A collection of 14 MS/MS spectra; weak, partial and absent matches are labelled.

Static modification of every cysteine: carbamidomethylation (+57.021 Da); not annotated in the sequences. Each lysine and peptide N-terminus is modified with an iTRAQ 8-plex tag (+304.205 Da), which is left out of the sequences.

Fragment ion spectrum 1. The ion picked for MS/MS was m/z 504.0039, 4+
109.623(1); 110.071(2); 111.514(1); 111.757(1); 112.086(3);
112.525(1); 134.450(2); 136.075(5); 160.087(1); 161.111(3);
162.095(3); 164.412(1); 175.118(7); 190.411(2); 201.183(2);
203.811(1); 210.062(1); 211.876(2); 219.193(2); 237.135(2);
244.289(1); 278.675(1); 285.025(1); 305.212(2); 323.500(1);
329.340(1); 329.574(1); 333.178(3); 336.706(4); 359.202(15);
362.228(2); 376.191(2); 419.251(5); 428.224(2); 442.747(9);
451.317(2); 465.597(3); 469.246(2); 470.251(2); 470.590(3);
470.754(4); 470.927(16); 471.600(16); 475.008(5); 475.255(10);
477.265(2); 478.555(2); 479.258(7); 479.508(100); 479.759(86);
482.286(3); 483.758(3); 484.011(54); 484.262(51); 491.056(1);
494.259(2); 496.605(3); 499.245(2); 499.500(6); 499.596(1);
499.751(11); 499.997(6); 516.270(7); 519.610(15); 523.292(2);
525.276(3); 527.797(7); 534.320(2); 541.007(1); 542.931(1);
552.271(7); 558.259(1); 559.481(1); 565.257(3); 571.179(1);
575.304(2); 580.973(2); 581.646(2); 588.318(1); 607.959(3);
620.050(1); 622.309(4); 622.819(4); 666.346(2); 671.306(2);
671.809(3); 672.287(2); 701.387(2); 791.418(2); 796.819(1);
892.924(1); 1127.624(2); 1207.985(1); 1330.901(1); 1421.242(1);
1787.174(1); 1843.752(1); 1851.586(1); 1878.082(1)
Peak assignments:
175.118: y1
359.202: y3
565.257: y9 2+
671.306: y11 2+
419.251: b1
336.706: b3 2+
442.747: b5 2+
527.797: b7 2+
666.346: b9 2+
496.605: b10 3+
552.271: b11 3+
428.224: y4-H3PO4
516.270: y9-H3PO4 2+
622.309: y11-H3PO4 2+
479.508: precursor-H3PO4 4+
499.500: precursor-H2O 4+
499.751: precursor-NH3 4+
112.086: imm(R-NH3)
136.075: imm(Y)
305.212: whole tag
479.759: precursor-H3PO4 4+ 13C
499.997: precursor-NH3 4+ 13C
622.819: y11-H3PO4 2+ 13C
671.809: y11 2+ 13C
Top candidate: NPRPDLGYNRS[Phospho]PSR 98%

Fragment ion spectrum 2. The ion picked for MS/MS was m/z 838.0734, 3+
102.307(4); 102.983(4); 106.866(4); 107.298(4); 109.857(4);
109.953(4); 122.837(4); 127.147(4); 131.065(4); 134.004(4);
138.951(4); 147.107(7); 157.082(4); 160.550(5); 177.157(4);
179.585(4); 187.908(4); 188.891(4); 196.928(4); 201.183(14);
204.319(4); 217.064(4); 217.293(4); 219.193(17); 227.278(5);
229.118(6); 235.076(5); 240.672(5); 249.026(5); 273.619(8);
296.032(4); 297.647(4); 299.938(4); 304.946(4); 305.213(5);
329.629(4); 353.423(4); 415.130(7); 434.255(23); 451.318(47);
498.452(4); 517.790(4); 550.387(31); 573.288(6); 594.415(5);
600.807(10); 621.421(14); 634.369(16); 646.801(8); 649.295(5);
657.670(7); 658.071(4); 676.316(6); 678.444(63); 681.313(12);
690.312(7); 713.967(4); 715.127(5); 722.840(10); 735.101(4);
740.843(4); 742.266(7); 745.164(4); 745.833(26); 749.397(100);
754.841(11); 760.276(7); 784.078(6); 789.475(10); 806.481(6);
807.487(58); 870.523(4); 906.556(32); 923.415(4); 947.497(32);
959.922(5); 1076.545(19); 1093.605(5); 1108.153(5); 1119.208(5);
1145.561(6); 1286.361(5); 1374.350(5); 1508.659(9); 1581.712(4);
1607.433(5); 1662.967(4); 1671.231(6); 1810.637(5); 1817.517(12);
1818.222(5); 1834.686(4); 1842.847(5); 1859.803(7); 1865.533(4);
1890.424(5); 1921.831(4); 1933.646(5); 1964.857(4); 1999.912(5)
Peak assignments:
451.318: y1
550.387: y2
621.421: y3
678.444: y4
807.487: y5
906.556: y6
434.255: b1
634.369: b3
749.397: b4
947.497: b6
1076.545: b7
789.475: y5-H2O
1145.561: b8-H3PO4
1508.659: b11-H3PO4
217.064: internal M[Oxidation]S-H2O
229.118: internal LD
235.076: internal M[Oxidation]S
305.213: whole tag
Top candidate: ESLDPTES[Phospho]M[Oxidation]SEVEGAVK 90%; ESLDPTESM[Oxidation]S[Phospho]EVEGAVK 5%
The site of the modification is ambiguous.

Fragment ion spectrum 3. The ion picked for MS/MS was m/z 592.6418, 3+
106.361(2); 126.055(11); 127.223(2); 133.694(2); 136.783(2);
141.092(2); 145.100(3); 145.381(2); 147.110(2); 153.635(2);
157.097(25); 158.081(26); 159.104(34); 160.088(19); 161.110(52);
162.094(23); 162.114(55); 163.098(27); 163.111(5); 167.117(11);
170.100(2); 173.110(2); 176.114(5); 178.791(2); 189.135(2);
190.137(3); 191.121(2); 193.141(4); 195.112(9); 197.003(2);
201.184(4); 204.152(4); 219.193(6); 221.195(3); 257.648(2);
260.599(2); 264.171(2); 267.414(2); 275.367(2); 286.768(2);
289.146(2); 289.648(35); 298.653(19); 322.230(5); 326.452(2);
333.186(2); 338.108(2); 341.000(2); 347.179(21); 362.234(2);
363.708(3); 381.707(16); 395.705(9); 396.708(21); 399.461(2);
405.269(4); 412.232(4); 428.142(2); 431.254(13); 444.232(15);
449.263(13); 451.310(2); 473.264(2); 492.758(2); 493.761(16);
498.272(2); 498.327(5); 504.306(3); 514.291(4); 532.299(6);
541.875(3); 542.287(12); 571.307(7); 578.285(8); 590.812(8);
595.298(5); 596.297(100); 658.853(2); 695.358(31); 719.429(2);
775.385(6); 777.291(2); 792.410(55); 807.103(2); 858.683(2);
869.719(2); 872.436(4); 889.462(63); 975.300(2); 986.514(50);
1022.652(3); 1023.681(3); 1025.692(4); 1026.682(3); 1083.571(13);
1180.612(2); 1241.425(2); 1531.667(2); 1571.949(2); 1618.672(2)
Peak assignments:
695.358: y7
792.410: y8
396.708: y8 2+
889.462: y9
986.514: y10
493.761: y10 2+
1083.571: y11
542.287: y11 2+
1180.612: y12
590.812: y12 2+
362.234: b1
449.263: b2
596.297: b3
775.385: y8-NH3
872.436: y9-NH3
431.254: b2-H2O
532.299: b3-CH4SO
578.285: b3-H2O
571.307: precursor-CH4SO 3+
167.117: internal PP-CO
195.112: internal PP
Top candidate: GSM[Oxidation]PPPPPPAASHGR 99%

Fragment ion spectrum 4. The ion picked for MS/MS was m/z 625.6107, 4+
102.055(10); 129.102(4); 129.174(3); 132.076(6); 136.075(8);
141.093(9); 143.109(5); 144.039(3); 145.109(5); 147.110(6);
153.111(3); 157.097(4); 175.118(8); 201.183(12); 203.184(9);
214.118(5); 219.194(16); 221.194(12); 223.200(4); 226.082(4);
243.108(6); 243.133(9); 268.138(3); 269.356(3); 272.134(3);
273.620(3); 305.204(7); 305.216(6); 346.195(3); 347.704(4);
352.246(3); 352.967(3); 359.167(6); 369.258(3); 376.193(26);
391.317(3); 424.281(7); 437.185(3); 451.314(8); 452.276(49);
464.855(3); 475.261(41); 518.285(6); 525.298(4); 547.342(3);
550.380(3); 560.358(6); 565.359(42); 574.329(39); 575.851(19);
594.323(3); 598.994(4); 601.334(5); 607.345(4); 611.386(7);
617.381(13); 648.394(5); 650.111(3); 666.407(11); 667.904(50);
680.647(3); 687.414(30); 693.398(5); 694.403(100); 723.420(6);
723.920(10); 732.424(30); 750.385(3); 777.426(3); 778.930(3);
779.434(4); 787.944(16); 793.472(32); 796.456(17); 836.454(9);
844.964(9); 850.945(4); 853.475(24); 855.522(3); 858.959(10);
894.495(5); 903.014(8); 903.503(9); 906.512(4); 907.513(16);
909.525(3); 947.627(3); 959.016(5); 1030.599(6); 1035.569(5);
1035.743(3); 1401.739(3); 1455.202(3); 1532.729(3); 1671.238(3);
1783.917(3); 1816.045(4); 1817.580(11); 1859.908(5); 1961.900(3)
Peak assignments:
175.118: y1
376.193: y3
475.261: y4
574.329: y5
687.414: y6
560.358: y7 2+
617.381: y8 2+
667.904: y9 2+
732.424: y10 2+
796.456: y11 2+
853.475: y12 2+
903.014: y13 2+
452.276: b1
565.359: b2
694.403: b3
793.472: b4
907.513: b5
1035.569: b6
906.512: b10 2+
272.134: y2-NH3
359.167: y3-NH3
723.420: y10-H2O 2+
723.920: y10-NH3 2+
787.944: y11-NH3 2+
844.964: y12-NH3 2+
894.495: y13-NH3 2+
959.016: y14-NH3 2+
424.281: a1
666.407: a3
214.118: internal VN
243.108: internal NQ
243.133: internal LE
547.342: internal NK
648.394: internal TNK
102.055: imm(E)
305.216: whole tag
903.503: y13 2+ 13C
Top candidate: FLEVNQETNKLVVSNR with an M+1 precursor 99%

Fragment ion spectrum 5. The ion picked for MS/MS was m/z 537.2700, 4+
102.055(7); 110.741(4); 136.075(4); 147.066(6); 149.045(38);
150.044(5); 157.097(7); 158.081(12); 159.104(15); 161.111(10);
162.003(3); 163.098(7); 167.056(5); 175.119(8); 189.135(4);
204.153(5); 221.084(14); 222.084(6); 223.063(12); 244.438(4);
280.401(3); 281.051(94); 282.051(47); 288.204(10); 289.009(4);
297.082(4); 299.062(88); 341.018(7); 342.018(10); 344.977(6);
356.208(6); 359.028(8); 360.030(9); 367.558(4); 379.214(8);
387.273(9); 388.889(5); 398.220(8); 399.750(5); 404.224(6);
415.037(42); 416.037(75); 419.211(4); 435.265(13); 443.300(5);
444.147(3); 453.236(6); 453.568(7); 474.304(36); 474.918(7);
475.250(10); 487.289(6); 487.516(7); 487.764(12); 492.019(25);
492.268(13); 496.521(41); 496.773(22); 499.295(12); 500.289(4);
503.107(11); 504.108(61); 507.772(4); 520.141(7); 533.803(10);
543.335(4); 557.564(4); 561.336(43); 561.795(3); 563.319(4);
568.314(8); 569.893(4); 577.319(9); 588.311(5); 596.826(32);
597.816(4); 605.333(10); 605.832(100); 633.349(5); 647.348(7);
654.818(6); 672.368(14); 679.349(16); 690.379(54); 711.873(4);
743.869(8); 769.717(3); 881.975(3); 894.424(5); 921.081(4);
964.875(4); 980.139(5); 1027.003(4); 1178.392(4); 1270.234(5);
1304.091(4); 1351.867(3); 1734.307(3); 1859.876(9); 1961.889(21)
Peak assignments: none made
Top candidate: no reliable match

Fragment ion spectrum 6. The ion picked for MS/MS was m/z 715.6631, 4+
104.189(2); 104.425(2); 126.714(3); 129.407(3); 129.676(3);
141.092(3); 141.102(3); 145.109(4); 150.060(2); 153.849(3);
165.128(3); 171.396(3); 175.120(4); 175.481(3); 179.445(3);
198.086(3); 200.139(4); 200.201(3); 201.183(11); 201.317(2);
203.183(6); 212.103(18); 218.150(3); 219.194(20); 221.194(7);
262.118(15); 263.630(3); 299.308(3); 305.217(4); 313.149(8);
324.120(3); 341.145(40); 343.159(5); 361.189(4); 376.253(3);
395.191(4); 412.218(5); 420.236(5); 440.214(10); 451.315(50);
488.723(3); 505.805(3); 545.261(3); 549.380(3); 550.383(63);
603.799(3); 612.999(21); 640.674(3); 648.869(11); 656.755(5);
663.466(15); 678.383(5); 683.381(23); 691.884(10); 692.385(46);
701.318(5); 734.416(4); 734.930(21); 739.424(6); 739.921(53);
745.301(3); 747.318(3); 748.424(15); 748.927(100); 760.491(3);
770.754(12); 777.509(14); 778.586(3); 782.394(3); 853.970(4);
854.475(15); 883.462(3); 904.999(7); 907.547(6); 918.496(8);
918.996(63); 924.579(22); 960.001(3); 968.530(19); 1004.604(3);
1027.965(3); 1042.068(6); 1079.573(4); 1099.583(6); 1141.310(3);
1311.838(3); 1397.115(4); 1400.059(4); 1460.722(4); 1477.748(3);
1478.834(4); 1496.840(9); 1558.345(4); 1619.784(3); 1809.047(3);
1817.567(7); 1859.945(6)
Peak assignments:
451.315: y1
550.383: y2
663.466: y3
777.509: y4
924.579: y5
420.236: b1
505.805: b4 2+
648.869: b8 2+
692.385: b9 2+
1496.840: b10
748.927: b10 2+
854.475: b12 2+
918.996: b13 2+
968.530: b14 2+
1042.068: b15 2+
907.547: y5-NH3
683.381: b9-H2O 2+
1478.834: b10-H2O
739.921: b10-H2O 2+
212.103: internal PN
262.118: internal FN
341.145: internal PNE
343.159: internal NEV
361.189: internal VFN
412.218: internal SIPN
440.214: internal PNEV
701.318: internal PNEVFN
Top candidate: DASKGGTASIPNEVFNLVK 99%

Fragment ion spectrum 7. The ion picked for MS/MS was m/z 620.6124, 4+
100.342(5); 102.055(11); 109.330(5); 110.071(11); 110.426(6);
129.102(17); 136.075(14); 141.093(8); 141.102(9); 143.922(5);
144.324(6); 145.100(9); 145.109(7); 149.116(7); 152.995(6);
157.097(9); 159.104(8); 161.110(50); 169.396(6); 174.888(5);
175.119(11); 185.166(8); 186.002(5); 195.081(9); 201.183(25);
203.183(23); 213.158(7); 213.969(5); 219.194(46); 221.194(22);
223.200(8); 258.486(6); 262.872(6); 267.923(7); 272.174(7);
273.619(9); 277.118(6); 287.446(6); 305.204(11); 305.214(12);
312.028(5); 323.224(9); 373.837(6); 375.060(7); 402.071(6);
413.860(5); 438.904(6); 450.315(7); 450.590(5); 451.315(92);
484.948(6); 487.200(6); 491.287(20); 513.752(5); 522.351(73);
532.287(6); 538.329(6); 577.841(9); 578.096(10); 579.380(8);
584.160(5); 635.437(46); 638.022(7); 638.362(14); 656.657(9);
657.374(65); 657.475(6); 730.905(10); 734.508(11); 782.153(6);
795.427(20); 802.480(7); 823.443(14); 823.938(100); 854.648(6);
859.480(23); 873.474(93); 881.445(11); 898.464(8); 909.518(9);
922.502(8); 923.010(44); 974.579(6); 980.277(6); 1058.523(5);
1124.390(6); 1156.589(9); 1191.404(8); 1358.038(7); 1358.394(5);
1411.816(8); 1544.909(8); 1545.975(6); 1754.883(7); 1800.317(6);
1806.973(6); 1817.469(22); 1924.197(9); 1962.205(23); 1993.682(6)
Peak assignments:
451.315: y1
522.351: y2
635.437: y3
734.508: y4
491.287: b1
638.362: b2
881.445: b4
657.374: b5 2+
730.905: b6 2+
795.427: b7 2+
823.938: b8 2+
873.474: b9 2+
923.010: b10 2+
129.102: internal GV-CO
157.097: internal GV
185.166: internal VL-CO
213.158: internal VL
277.118: internal FE
102.055: imm(E)
305.214: whole tag
Top candidate: WFQDKFEGVVLAK 99%

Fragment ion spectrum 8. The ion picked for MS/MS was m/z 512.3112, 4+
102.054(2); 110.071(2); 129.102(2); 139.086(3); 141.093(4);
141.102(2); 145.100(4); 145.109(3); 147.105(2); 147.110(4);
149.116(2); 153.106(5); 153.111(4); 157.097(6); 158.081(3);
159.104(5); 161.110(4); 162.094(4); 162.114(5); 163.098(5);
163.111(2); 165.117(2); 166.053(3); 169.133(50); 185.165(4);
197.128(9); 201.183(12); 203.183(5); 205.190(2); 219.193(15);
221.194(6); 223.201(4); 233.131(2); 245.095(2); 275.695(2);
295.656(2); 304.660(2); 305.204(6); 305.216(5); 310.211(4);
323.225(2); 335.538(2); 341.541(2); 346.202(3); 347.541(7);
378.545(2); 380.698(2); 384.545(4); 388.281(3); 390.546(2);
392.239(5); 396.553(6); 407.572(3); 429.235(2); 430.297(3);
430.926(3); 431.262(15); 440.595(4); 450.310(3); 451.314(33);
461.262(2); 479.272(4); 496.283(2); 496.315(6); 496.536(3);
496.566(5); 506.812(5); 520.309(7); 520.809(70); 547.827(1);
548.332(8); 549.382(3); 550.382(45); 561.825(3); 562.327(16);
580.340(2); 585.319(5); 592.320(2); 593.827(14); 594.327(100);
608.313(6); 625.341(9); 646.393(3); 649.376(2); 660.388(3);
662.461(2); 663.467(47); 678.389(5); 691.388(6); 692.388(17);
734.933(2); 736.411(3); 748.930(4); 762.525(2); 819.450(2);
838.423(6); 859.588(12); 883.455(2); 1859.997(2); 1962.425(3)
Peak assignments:
451.314: y1
550.382: y2
275.695: y2 2+
663.467: y3
762.525: y4
859.588: y5
430.297: y5 2+
392.239: b1
479.272: b2
608.313: b3
520.809: b4 2+
594.327: b5 2+
692.388: b7 2+
748.930: b8 2+
461.262: b2-H2O
585.319: b5-H2O 2+
496.315: precursor-CH4SO 4+
169.133: internal PV-CO
197.128: internal PV
245.095: internal M[Oxidation]P
310.211: internal PVI
580.340: internal KM[Oxidation]
649.376: internal SEK
102.054: imm(E)
305.216: whole tag
496.566: precursor-CH4SO 4+ 13C
Top candidate: SSEKM[Oxidation]PVIVK 99%

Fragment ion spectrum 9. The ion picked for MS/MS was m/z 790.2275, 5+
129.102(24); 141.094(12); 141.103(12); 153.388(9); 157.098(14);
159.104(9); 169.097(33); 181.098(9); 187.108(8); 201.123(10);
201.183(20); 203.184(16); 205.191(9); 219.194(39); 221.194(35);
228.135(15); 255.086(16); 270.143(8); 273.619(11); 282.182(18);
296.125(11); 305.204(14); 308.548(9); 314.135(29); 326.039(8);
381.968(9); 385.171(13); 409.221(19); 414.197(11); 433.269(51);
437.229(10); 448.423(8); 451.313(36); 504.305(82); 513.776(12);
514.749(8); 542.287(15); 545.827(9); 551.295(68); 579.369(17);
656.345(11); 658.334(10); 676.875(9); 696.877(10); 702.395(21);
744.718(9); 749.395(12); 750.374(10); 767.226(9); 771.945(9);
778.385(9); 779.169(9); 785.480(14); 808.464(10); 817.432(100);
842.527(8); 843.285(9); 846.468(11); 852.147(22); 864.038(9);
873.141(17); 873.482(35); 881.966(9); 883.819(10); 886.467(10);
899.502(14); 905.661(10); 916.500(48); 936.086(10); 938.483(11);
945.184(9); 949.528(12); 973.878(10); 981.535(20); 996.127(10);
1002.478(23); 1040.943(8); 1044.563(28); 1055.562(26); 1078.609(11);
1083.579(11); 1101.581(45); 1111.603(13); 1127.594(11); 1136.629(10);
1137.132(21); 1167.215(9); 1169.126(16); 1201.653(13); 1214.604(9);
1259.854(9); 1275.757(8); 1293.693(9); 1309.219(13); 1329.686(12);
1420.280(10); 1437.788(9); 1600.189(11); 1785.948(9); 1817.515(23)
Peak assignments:
451.313: y1
579.369: y2
437.229: y4 2+
1002.478: y5
551.295: y6 2+
1214.604: y7
981.535: y11 2+
1111.603: y13 2+
873.141: y17 3+
433.269: b1
504.305: b2
702.395: b4
817.432: b5
916.500: b6
1044.563: b7
1101.581: b8
1329.686: b10
1309.219: b19 2+
938.483: y5-CH4SO
542.287: y6-H2O 2+
656.345: y8-H2O 2+
1083.579: b8-H2O
129.102: internal GV-CO
141.103: internal AP-CO
157.098: internal GV
169.097: internal AP
201.123: internal SL
228.135: internal VQ
270.143: internal APT
282.182: internal PAI
296.125: internal PTD-H2O
314.135: internal PTD
385.171: internal APTD
414.197: internal QGVE
873.482: y17 3+ 13C
Top candidate: QAPTDVQGVEPAINLM[Oxidation]SLKDLVEM[Oxidation]M[Oxidation]QK with an M+1 precursor 85%; QAPTDVQGVEPAIN[Deamidated]LM[Oxidation]SLKDLVEM[Oxidation]M[Oxidation]QK 10%
The 1 Da shift has two readings: isotope or deamidation.

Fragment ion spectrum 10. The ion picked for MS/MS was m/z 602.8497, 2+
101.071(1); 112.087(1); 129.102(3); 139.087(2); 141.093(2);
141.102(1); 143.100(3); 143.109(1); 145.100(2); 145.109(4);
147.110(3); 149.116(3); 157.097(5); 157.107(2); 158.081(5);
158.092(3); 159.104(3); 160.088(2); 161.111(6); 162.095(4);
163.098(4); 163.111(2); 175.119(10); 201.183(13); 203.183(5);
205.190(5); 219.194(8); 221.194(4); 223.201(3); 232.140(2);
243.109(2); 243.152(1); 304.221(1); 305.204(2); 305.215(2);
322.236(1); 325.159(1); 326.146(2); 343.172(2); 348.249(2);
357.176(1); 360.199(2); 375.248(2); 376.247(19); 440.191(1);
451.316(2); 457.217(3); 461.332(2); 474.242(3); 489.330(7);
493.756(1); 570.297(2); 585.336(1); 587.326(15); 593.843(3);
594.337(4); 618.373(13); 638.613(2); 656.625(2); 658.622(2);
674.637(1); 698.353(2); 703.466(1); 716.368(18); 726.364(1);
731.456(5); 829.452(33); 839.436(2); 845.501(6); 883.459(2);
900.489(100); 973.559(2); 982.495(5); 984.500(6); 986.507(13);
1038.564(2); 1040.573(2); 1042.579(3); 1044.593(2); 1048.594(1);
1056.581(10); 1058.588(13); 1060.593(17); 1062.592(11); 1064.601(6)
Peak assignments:
175.119: y1
232.140: y2
360.199: y3
474.242: y4
587.326: y5
716.368: y6
829.452: y7
376.247: b1
489.330: b2
618.373: b3
731.456: b4
845.501: b5
973.559: b6
157.107: y1-H2O
158.092: y1-NH3
343.172: y3-NH3
457.217: y4-NH3
570.297: y5-NH3
698.353: y6-H2O
703.466: a4
593.843: precursor-H2O 2+
594.337: precursor-NH3 2+
357.176: internal ELN
101.071: imm(Q)
112.087: imm(R-NH3)
305.215: whole tag
Top candidate: AIELNQGR 99%

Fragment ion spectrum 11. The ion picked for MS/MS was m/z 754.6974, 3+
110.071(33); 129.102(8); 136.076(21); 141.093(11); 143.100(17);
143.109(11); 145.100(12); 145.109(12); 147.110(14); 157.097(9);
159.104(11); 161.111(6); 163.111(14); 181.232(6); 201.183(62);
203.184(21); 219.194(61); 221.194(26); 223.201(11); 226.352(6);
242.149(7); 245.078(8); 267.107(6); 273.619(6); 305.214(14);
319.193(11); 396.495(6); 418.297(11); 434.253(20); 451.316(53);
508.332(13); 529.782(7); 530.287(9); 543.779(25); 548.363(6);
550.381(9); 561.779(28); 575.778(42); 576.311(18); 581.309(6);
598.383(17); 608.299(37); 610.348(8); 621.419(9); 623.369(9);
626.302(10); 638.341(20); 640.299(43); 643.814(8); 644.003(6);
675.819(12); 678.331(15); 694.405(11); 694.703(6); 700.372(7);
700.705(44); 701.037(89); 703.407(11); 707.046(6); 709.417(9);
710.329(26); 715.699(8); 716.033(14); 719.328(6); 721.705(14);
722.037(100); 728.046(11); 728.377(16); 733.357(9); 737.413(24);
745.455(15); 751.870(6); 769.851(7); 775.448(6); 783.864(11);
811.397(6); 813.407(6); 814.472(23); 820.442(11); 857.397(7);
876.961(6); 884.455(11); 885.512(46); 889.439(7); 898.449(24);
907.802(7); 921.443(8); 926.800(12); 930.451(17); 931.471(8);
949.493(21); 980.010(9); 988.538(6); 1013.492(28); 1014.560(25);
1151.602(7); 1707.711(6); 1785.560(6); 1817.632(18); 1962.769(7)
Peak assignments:
451.316: y1
598.383: y2
745.455: y3
434.253: b1
638.341: b3
737.413: b4
884.455: b5
1013.492: b6
575.778: b7 2+
640.299: b8 2+
675.819: b9 2+
814.472: y4-H3PO4
885.512: y5-H3PO4
1014.560: y6-H3PO4
1151.602: y7-H3PO4
576.311: y7-H3PO4 2+
820.442: b5-CH4SO
949.493: b6-CH4SO
710.329: b10-H3PO4 2+
783.864: b11-H3PO4 2+
857.397: b12-H3PO4 2+
610.348: a3
709.417: a4
722.037: precursor-H3PO4 3+
733.357: precursor-CH4SO 3+
110.071: imm(H)
305.214: whole tag
Top candidate: EGFVM[Oxidation]EHEAS[Phospho]FFK 99%

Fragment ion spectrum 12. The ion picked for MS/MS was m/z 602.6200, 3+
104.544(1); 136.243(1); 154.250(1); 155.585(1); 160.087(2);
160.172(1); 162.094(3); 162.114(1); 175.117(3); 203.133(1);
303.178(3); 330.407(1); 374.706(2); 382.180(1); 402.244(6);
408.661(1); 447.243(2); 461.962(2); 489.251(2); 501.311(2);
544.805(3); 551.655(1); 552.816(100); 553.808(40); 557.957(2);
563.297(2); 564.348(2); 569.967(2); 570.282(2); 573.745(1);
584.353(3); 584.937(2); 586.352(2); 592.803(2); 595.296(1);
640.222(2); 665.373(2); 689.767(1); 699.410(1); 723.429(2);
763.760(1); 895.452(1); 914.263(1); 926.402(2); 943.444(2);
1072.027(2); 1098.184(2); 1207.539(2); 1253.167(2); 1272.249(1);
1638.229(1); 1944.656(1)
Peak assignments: none made
Top candidate: not identified

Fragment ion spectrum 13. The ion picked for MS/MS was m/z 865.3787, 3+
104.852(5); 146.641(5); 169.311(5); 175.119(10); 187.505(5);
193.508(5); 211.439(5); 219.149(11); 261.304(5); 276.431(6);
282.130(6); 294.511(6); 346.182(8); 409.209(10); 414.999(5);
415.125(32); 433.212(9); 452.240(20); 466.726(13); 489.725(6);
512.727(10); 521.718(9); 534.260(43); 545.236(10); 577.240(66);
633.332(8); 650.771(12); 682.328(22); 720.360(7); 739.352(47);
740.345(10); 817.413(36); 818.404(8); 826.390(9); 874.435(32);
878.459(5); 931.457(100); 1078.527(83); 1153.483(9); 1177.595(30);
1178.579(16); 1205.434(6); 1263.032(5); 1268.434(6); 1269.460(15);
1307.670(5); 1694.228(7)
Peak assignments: none made
Top candidate: unassigned

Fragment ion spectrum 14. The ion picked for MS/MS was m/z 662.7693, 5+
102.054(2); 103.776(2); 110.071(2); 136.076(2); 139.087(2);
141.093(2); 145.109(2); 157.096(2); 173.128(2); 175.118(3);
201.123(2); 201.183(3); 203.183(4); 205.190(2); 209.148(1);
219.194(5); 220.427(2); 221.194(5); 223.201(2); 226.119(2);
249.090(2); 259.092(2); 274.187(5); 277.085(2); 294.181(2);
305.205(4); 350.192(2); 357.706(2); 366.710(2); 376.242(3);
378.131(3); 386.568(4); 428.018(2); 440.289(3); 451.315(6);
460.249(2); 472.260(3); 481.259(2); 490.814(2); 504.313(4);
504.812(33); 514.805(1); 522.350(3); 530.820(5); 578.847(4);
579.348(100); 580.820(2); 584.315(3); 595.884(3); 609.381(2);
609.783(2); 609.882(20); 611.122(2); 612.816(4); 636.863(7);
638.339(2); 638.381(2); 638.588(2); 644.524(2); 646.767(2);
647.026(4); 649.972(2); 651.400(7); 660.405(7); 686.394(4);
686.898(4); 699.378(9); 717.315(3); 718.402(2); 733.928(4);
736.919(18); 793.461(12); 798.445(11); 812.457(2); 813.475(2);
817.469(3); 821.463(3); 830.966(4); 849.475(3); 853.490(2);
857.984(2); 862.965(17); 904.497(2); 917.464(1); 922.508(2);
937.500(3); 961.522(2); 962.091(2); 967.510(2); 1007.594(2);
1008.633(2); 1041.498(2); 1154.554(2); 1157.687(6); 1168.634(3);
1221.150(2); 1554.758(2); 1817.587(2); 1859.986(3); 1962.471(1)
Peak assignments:
175.118: y1
274.187: y2
460.249: y4
530.820: y7 2+
1157.687: y8
579.348: y8 2+
386.568: y8 3+
636.863: y9 2+
686.394: y10 2+
736.919: y11 2+
793.461: y12 2+
857.984: y13 2+
922.508: y14 2+
376.242: b1
440.289: b3 2+
1008.633: b4
504.812: b4 2+
609.882: b6 2+
660.405: b7 2+
733.928: b8 2+
798.445: b9 2+
862.965: b10 2+
849.475: y13-NH3 2+
651.400: b7-H2O 2+
961.522: b12-NH3 2+
649.972: precursor-CH4SO 5+
173.128: internal TV-CO
201.123: internal TV
249.090: internal TM[Oxidation]
259.092: internal EE
277.085: internal M[Oxidation]E
378.131: internal TM[Oxidation]E
717.315: internal PLTM[Oxidation]EE
102.054: imm(E)
686.898: y10 2+ 13C
Top candidate: AAKEPLTM[Oxidation]EEITVDPPKAGEVR 99%

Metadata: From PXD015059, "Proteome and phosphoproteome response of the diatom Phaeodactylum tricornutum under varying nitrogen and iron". Source organism: Phaeodactylum tricornutum. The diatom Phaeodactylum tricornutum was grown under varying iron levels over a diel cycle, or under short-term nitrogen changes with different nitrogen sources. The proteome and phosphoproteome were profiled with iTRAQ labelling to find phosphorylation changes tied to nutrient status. Acquired on LTQ Orbitrap Velos.